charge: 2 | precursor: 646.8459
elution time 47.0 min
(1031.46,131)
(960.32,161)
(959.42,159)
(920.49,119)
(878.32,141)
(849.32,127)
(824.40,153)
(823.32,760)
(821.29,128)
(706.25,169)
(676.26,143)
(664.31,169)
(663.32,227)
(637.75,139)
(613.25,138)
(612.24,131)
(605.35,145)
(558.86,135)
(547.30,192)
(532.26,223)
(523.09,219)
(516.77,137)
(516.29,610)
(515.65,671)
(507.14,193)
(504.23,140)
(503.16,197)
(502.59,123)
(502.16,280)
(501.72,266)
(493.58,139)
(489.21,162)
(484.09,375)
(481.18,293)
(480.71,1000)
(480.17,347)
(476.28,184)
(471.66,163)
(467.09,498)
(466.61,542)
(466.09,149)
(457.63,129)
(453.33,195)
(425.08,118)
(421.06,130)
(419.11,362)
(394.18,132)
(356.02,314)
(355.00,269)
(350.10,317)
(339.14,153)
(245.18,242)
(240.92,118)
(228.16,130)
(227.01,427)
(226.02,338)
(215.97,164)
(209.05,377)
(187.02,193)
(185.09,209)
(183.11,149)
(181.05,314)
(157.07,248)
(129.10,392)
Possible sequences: {"QDEEKPLHALL": "almost certain, 99%"}
Mods: none | Formula: C57H93N15O19 | Monoisotopic mass: 1291.6772 Da | Backbone bonds with an ion: 5 of 10 | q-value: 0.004 | Neutral mass: 1291.677 Da | Peptide ends: one end was not made by the enzyme
Peak identities: 215.97 = a2, 226.02 = b2-18, 227.01 = b2-17 or y2-18, 245.18 = y2, 355.00 = b3-18, 356.02 = b3-17, 453.33 = y4, 484.09 = b4-18, 502.16 = b4, 612.24 = b5-18, 613.25 = b5-17, 637.75 = precursor-18^2, 663.32 = y6, 920.49 = y8, 959.42 = b8-18, 960.32 = b8-17, 1031.46 = b9-17 or y9-18

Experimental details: Enzymatic digestion was performed using trypsin. How were the ions fragmented? By HCD. The fragment scans are low resolution (about ±0.5 m/z).